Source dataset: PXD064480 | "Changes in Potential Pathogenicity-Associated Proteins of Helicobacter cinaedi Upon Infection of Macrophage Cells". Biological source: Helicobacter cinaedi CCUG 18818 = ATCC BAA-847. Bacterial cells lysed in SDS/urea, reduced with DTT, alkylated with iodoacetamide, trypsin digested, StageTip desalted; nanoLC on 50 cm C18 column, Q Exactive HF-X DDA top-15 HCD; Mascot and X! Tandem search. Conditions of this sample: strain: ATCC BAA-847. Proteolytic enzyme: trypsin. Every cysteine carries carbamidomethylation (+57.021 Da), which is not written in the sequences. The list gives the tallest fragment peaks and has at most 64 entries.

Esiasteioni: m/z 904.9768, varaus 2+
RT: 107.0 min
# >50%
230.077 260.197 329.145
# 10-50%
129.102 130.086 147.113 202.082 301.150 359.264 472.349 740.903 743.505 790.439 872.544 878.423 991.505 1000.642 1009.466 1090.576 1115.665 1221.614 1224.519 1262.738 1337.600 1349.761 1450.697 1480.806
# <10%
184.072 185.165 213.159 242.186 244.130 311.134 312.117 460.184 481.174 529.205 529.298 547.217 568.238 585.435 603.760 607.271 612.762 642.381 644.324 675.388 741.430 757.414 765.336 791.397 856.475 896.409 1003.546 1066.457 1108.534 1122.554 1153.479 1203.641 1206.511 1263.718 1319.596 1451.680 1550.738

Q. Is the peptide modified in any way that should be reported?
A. Modifications to report: none.

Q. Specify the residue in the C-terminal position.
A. K (lysine).

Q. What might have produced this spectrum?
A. NDVMSFDKESAILVLK, 99%

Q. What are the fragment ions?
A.
| m/z | ion |
|---|---|
| 129.102 | y1-H2O |
| 130.086 | y1-NH3 |
| 147.113 | y1 |
| 185.165 | internal LV-CO |
| 202.082 | a2 |
| 213.159 | internal LV |
| 230.077 | b2 |
| 242.186 | y2-H2O |
| 244.130 | internal DK |
| 260.197 | y2 |
| 301.150 | a3 |
| 311.134 | b3-H2O |
| 312.117 | b3-NH3 |
| 329.145 | b3 |
| 359.264 | y3 |
| 460.184 | b4 |
| 472.349 | y4 |
| 481.174 | internal MSFD |
| 529.205 | b5-H2O |
| 547.217 | b5 |
| 568.238 | b10-H2O++ |
| 585.435 | y5 |
| 603.760 | b11-H2O++ |
| 612.762 | b11++ |
| 675.388 | y12++ |
| 740.903 | y13++ |
| 743.505 | y7 |
| 790.439 | y14++ |
| 872.544 | y8 |
| 1000.642 | y9 |
| 1066.457 | b9 |
| 1115.665 | y10 |
| 1153.479 | b10 |
| 1206.511 | b11-H2O |
| 1224.519 | b11 |
| 1262.738 | y11 |
| 1319.596 | b12-H2O |
| 1337.600 | b12 |
| 1349.761 | y12 |
| 1450.697 | b13 |
| 1480.806 | y13 |

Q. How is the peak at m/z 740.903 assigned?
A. The peak at m/z 740.903 is assigned to y13++, which represents the last 13 residues (MSFDKESAILVLK), charge 2+.

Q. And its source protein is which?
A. 50S ribosomal protein L3 (rplC, A0AAI8MLM1), residues 160 to 175.

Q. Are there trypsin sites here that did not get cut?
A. missed=1; after K8.